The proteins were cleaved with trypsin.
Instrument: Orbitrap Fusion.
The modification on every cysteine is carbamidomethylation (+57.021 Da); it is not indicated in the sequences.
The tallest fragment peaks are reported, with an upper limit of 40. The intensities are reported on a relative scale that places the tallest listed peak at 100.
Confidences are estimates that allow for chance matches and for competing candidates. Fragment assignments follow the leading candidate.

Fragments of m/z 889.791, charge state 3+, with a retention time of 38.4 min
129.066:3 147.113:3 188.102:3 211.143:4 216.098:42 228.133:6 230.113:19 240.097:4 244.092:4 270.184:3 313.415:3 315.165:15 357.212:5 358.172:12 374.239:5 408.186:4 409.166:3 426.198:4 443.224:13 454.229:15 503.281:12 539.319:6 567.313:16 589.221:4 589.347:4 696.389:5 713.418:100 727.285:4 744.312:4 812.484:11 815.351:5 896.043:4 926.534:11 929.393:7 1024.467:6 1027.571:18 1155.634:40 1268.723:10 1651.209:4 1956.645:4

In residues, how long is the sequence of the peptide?
Its length is 26 residues.

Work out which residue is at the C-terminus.
Lysine, symbol K.

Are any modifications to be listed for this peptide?
No, nothing to report.

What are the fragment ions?
147.113: y(1) | 374.239: y(3) | 503.281: y(4) | 713.418: y(6) | 357.212: y(6) 2+ | 812.484: y(7) | 926.534: y(8) | 1027.571: y(9) | 1155.634: y(11) | 1268.723: y(12) | 216.098: b(2) | 315.165: b(3) | 443.224: b(4) | 744.312: b(7) | 815.351: b(8) | 929.393: b(10) | 696.389: y(6)-NH3 | 426.198: b(4)-NH3 | 727.285: b(7)-NH3 | 1024.467: b(11)-H2O | 188.102: a(2) | 129.066: int(AG) | 211.143: int(PI) | 228.133: int(VQ) | 230.113: int(TQ) | 244.092: int(QD) | 358.172: int(TQQ) | 454.229: int(PIEN) | 567.313: int(PIENI)

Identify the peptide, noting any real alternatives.
#1 TNVQDGEAGGITQQIGATNVPIENIK | 0.99

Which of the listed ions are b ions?
b2, b3, b4, b7, b8 and b10.

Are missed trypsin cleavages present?
There are none.